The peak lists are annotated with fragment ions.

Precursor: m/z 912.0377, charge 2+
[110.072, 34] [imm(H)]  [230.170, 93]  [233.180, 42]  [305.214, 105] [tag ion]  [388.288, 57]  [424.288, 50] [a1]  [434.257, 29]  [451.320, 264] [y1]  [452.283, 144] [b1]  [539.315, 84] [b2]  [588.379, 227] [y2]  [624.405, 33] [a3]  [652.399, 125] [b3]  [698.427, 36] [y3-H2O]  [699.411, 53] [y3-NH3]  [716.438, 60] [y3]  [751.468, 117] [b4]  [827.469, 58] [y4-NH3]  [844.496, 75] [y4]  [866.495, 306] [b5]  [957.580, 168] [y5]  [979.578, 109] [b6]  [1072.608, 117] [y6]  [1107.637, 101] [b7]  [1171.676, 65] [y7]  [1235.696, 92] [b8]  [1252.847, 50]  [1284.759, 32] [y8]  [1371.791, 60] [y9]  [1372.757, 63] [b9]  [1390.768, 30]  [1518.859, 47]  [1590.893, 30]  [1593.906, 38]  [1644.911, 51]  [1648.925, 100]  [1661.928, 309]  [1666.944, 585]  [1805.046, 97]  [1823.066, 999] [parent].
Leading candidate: [TMTpro]-FSLVDIQQHK[TMTpro] (99%)
Mods: a TMTpro tag on the N-terminus and a TMTpro tag on K10; Elemental formula: C71[13C]14H137N17[15N]4O22; Mass error: +0.6 ppm; Matched intensity: 70%; Backbone bonds with an ion: 9 of 9; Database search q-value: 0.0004; From protein: SPRY domain-containing protein 4 (SPRYD4, A0A9F2KWT1); Protein positions: 164-173; Neutral mass: 1822.061 Da

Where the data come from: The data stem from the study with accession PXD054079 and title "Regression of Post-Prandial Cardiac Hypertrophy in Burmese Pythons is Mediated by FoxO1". The sample analysed here came from Python bivittatus. Experimental condition: material: heart ventricle tissue; mixed: pooled feeding timepoints (TMT multiplex). The enzyme used for digestion was trypsin. Data were collected on Q Exactive HF-X. Note that fragments of known charge are reported as if singly charged.